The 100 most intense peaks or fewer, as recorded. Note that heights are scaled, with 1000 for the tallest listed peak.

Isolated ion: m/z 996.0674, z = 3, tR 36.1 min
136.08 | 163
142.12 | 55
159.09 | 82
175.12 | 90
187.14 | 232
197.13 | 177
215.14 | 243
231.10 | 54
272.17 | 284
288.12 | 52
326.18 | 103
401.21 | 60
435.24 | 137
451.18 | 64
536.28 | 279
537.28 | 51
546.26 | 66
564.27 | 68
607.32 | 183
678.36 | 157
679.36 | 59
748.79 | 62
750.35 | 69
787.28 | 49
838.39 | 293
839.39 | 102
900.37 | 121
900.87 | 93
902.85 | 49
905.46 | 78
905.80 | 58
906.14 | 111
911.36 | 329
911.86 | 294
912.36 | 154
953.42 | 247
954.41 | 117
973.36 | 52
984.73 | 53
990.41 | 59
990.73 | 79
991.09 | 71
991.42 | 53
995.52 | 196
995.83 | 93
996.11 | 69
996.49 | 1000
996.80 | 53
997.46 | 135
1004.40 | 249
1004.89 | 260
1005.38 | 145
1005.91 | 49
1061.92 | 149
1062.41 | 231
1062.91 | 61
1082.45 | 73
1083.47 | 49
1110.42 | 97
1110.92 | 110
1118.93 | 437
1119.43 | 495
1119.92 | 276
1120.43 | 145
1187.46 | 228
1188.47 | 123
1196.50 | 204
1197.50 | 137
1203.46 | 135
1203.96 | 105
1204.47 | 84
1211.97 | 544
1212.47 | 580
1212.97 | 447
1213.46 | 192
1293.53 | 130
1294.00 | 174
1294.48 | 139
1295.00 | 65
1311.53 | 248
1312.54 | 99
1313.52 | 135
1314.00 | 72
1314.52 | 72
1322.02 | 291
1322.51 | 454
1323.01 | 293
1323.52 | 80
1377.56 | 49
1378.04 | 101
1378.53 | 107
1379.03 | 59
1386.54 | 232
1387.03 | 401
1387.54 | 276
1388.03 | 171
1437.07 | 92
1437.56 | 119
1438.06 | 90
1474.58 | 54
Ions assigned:
175.12 y1 +R
272.17 y2 +P
435.24 y3 +Y
536.28 y4 +T
607.32 y5 +A
678.36 y6 +A
838.39 y7 +C(+57.02)
953.42 y8 +D
1082.45 y9 +E
1196.50 y10 +N
1311.53 y11 +D
1474.58 y12 +Y
900.37 y15^2 +PNN
1004.40 y17^2 +GE(+21.98)
1061.92 y18^2 +D
1118.93 y19^2 +N
1211.97 y20^2 +W
1322.02 y22^2 +GY
1386.54 y23^2 +E
1437.07 y24^2 +T
215.14 b2 +LT
401.21 b4 +EG
564.27 b5 +Y
750.35 b6 +W
1187.46 b10
1293.53 y11-H2O
1110.42 y19-NH3^2
1203.46 y20-NH3^2
1313.52 y22-NH3^2
1378.04 y23-NH3^2
197.13 b2-H2O
326.18 b3-H2O
546.26 b5-H2O
187.14 a2
231.10 int(TE)
288.12 int(TEG)
451.18 int(TEGY)
136.08 immonium Y
159.09 immonium W
537.28 y4+i
679.36 y6+i
839.39 y7+i
900.87 y15^2+i
954.41 y8+i
1004.89 y17^2+i
1110.92 y19-NH3^2+i
1188.47 b10+i
1197.50 y10+i
1203.96 y20-NH3^2+i
1204.47 y20-NH3^2+2i
1212.47 y20^2+i
1212.97 y20^2+2i
1312.54 y11+i
1322.51 y22^2+i
1323.01 y22^2+2i
1323.52 y22^2+3i
1378.53 y23-NH3^2+i
1379.03 y23-NH3^2+2i
1387.03 y23^2+i
1387.54 y23^2+2i
1388.03 y23^2+3i
1437.56 y24^2+i
1438.06 y24^2+2i
Proposed peptide: LTEGYWNDGEPNNYDNEDC(+57.02)AATYPR with a sodium ion in place of a proton (+21.982 Da) (unlocalised) - 90%

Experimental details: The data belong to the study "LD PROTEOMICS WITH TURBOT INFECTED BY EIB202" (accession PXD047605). The sample is from Scophthalmus maximus. Sample conditions: material: liver lipid droplets; time: 48 hours post-injection; treatment: PBS injection (control). Peptides were generated by digestion with trypsin. Spectra were acquired by HCD fragmentation; the instrument was Q Exactive HF.